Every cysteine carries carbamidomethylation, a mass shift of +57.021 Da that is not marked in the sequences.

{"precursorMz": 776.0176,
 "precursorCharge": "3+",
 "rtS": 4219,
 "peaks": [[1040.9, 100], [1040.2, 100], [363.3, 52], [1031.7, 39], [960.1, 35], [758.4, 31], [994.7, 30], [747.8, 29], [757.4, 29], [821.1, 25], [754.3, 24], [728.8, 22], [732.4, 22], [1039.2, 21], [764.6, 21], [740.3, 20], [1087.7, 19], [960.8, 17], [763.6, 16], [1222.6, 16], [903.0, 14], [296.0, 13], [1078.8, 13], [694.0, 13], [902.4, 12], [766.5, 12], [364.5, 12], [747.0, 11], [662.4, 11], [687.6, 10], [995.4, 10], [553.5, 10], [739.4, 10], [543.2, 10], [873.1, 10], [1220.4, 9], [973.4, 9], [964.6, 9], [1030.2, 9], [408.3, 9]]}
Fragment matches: [(754.3, "y6+"), (553.5, "y9++"), (728.8, "y12++"), (821.1, "y14++"), (902.4, "y15++"), (960.1, "y16++"), (1040.2, "y17++"), (694.0, "y17+++"), (408.3, "b3+"), (994.7, "b16++"), (1087.7, "b18++"), (363.3, "y9-H2O+++")]
Proposed sequence: SCCDYALHVDITHWNDSVK(+6)
Posterior probability: 0.99
Mods: a heavy SILAC label on K19
Molecular formula: C93[13C]6H146N28O33S2
Calculated monoisotopic mass: 2325.0250 Da
Precursor mass error: +2.6 ppm
Share of listed intensity explained: 40%
Backbone bonds with an ion: 9 of 18
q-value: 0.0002
Protein: Dihydropyrimidinase-related protein 3 (Dpysl3, Q62188)
Organism: Mus musculus
Precursor neutral mass: 2325.031 Da
Residues whose order the peaks leave open: S1-C2, A6-L7, H8-D10, I11-H13, W14-D16, S17-V18

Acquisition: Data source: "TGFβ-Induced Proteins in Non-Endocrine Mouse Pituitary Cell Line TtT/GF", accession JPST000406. This one is from Mus musculus. Sample conditions: strain: TtT/GF; material: cultured cells; silac mix: vehicle (light) and TGFβ (heavy); fraction: fraction 8. Enzyme: trypsin. The peptides were measured on LTQ Orbitrap. Expect fragment mass errors of up to 0.5 m/z.